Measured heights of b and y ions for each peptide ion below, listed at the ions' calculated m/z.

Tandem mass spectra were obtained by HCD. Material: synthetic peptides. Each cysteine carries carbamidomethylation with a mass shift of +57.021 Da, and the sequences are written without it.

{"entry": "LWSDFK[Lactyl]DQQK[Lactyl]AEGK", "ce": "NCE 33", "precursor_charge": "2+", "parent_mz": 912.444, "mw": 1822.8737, "peak_list": [[147.113,518,"y(1)"],[204.134,793,"y(2)"],[300.171,990,"b(2)"],[333.177,384,"y(3)"],[387.203,93,"b(3)"],[404.214,626,"y(4)"],[588.299,71,"y(9)(2+)"],[604.330,587,"y(5)"],[649.298,69,"b(5)"],[732.389,320,"y(6)"],[860.447,391,"y(7)"],[975.474,999,"y(8)"],[1175.590,706,"y(9)"],[1322.659,311,"y(10)"],[1437.686,288,"y(11)"],[1524.718,882,"y(12)"]]}

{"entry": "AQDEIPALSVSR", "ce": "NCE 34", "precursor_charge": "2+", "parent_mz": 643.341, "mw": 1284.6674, "peak_list": [[175.119,49,"y(1)"],[200.103,145,"b(2)"],[262.151,13,"y(2)"],[315.130,104,"b(3)"],[361.219,10,"y(3)"],[365.216,18,"y(7)(2+)"],[421.758,1,"y(8)(2+)"],[444.173,121,"b(4)"],[448.251,40,"y(4)"],[557.257,11,"b(5)"],[561.336,23,"y(5)"],[632.373,24,"y(6)"],[725.346,2,"b(7)"],[729.425,999,"y(7)"],[842.509,111,"y(8)"],[971.552,82,"y(9)"],[1086.579,293,"y(10)"]]}

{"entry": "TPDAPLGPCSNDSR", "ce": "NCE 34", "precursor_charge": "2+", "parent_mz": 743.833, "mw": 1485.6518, "peak_list": [[175.119,503,"y(1)"],[199.108,95,"b(2)"],[262.151,263,"y(2)"],[314.135,369,"b(3)"],[385.172,219,"b(4)"],[418.172,40,"y(7)(2+)"],[446.683,44,"y(8)(2+)"],[482.225,28,"b(5)"],[503.225,38,"y(9)(2+)"],[551.751,202,"y(10)(2+)"],[578.253,48,"y(5)"],[587.269,36,"y(11)(2+)"],[652.330,28,"b(7)"],[693.309,68,"y(13)(2+)"],[738.284,46,"y(6)"],[835.336,364,"y(7)"],[892.358,634,"y(8)"],[1005.442,208,"y(9)"],[1102.495,999,"y(10)"],[1173.532,147,"y(11)"],[1288.559,148,"y(12)"]]}

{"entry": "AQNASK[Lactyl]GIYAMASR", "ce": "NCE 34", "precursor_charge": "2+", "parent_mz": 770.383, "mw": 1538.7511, "peak_list": [[175.119,348,"y(1)"],[200.103,414,"b(2)"],[262.151,63,"y(2)"],[314.146,194,"b(3)"],[333.188,105,"y(3)"],[385.183,92,"b(4)"],[464.229,119,"y(4)"],[535.266,167,"y(5)"],[672.331,195,"b(6)"],[698.329,428,"y(6)"],[811.413,179,"y(7)"],[868.435,999,"y(8)"],[1068.551,418,"y(9)"],[1155.583,811,"y(10)"],[1226.620,268,"y(11)"],[1340.663,462,"y(12)"]]}

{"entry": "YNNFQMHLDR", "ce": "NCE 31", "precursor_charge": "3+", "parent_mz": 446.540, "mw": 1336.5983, "peak_list": [[175.119,999,"y(1)"],[202.119,6,"y(3)(2+)"],[270.648,131,"y(4)(2+)"],[278.114,242,"b(2)"],[290.146,164,"y(2)"],[336.168,61,"y(5)(2+)"],[392.156,27,"b(3)"],[400.198,93,"y(6)(2+)"],[403.230,366,"y(3)"],[468.195,2,"b(7)(2+)"],[473.732,328,"y(7)(2+)"],[530.753,202,"y(8)(2+)"],[540.289,434,"y(4)"],[587.775,97,"y(9)(2+)"],[671.329,573,"y(5)"],[798.324,3,"b(6)"],[799.388,326,"y(6)"],[946.456,79,"y(7)"],[1060.499,4,"y(8)"]]}

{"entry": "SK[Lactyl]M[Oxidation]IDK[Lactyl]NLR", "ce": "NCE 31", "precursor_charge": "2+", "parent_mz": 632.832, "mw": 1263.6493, "peak_list": [[175.119,339,"y(1)"],[288.155,999,"b(2)"],[288.203,77,"y(2)"],[402.246,178,"y(3)"],[435.191,233,"b(3)"],[489.258,90,"y(7)(2+)"],[548.275,30,"b(4)"],[589.316,154,"y(8)(2+)"],[602.362,327,"y(4)"],[663.302,43,"b(5)"],[717.389,517,"y(5)"],[830.473,698,"y(6)"],[863.418,9,"b(6)"],[977.508,803,"y(7)"],[1090.545,3,"b(8)"],[1177.625,5,"y(8)"]]}

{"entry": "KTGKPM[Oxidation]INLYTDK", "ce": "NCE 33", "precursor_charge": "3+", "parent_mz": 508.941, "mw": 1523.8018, "peak_list": [[147.113,999,"y(1)"],[230.150,79,"b(2)"],[262.140,511,"y(2)"],[287.171,201,"b(3)"],[363.187,430,"y(3)"],[415.266,62,"b(4)"],[526.251,367,"y(4)"],[555.779,602,"y(9)(2+)"],[581.818,55,"b(10)(2+)"],[619.826,139,"y(10)(2+)"],[639.335,200,"y(5)"],[648.337,144,"y(11)(2+)"],[689.855,72,"b(12)(2+)"],[698.861,670,"y(12)(2+)"],[753.378,229,"y(6)"],[866.462,239,"y(7)"],[1013.497,87,"y(8)"],[1110.550,699,"y(9)"]]}

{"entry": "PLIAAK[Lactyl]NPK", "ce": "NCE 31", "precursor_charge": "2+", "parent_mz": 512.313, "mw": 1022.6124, "peak_list": [[147.113,99,"y(1)"],[211.144,999,"b(2)"],[244.166,173,"y(2)"],[324.228,128,"b(3)"],[350.703,11,"y(6)(2+)"],[358.208,202,"y(3)"],[395.265,55,"b(4)"],[407.245,32,"y(7)(2+)"],[463.787,21,"y(8)(2+)"],[558.325,91,"y(4)"],[629.362,286,"y(5)"],[666.419,4,"b(6)"],[700.399,827,"y(6)"],[780.461,11,"b(7)"],[813.483,791,"y(7)"],[926.567,250,"y(8)"]]}

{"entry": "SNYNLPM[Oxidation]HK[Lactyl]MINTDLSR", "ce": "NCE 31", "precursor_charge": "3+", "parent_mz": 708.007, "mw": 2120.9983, "peak_list": [[175.119,692,"y(1)"],[202.082,988,"b(2)"],[262.151,225,"y(2)"],[365.146,158,"b(3)"],[375.235,227,"y(3)"],[479.188,59,"b(4)"],[487.213,48,"b(8)(2+)"],[490.262,119,"y(4)"],[587.271,220,"b(9)(2+)"],[591.310,430,"y(5)"],[592.273,54,"b(5)"],[643.830,362,"y(10)(2+)"],[689.325,528,"b(6)"],[705.353,524,"y(6)"],[765.874,999,"y(12)(2+)"],[818.437,54,"y(7)"],[822.416,174,"y(13)(2+)"],[879.437,609,"y(14)(2+)"],[949.477,148,"y(8)"],[960.969,289,"y(15)(2+)"],[973.420,244,"b(8)"],[1149.593,296,"y(9)"],[1173.536,16,"b(9)"],[1286.652,35,"y(10)"],[1530.740,50,"y(12)"]]}

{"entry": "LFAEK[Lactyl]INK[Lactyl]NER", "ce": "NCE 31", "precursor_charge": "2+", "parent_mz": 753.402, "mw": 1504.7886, "peak_list": [[175.119,351,"y(1)"],[261.160,712,"b(2)"],[304.162,120,"y(2)"],[332.197,206,"b(3)"],[366.685,3,"y(5)(2+)"],[418.204,229,"y(3)"],[423.227,9,"y(6)(2+)"],[461.239,104,"b(4)"],[523.285,62,"y(7)(2+)"],[587.807,62,"y(8)(2+)"],[618.321,203,"y(4)"],[623.325,54,"y(9)(2+)"],[661.356,147,"b(5)"],[696.859,19,"y(10)(2+)"],[732.363,999,"y(5)"],[774.440,27,"b(6)"],[845.448,837,"y(6)"],[888.483,2,"b(7)"],[1045.564,560,"y(7)"],[1088.599,3,"b(8)"],[1174.606,437,"y(8)"],[1245.643,537,"y(9)"],[1392.712,25,"y(10)"]]}

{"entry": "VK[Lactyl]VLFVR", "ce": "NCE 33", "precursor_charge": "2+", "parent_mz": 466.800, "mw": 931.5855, "peak_list": [[175.119,139,"y(1)"],[274.187,36,"y(2)"],[300.192,284,"b(2)"],[399.260,50,"b(3)"],[417.266,36,"y(6)(2+)"],[421.256,128,"y(3)"],[512.344,7,"b(4)"],[534.340,422,"y(4)"],[633.408,999,"y(5)"],[659.413,3,"b(5)"],[833.524,364,"y(6)"]]}

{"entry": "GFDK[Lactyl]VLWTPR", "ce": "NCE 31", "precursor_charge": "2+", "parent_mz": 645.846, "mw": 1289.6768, "peak_list": [[175.119,306,"y(1)"],[205.097,599,"b(2)"],[272.172,794,"y(2)"],[320.124,208,"b(3)"],[336.695,41,"y(5)(2+)"],[373.219,935,"y(3)"],[486.287,32,"y(7)(2+)"],[520.240,289,"b(4)"],[559.299,999,"y(4)"],[619.309,208,"b(5)"],[672.383,987,"y(5)"],[732.393,70,"b(6)"],[771.451,719,"y(6)"],[918.472,40,"b(7)"],[971.567,141,"y(7)"],[1086.594,172,"y(8)"]]}

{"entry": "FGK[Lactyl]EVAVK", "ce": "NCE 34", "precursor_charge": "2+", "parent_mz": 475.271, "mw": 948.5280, "peak_list": [[147.113,999,"y(1)"],[205.097,144,"b(2)"],[246.181,211,"y(2)"],[317.218,264,"y(3)"],[373.226,96,"y(6)(2+)"],[401.737,32,"y(7)(2+)"],[405.213,207,"b(3)"],[416.287,218,"y(4)"],[534.256,108,"b(4)"],[545.329,766,"y(5)"],[633.324,65,"b(5)"],[745.445,258,"y(6)"],[802.467,764,"y(7)"]]}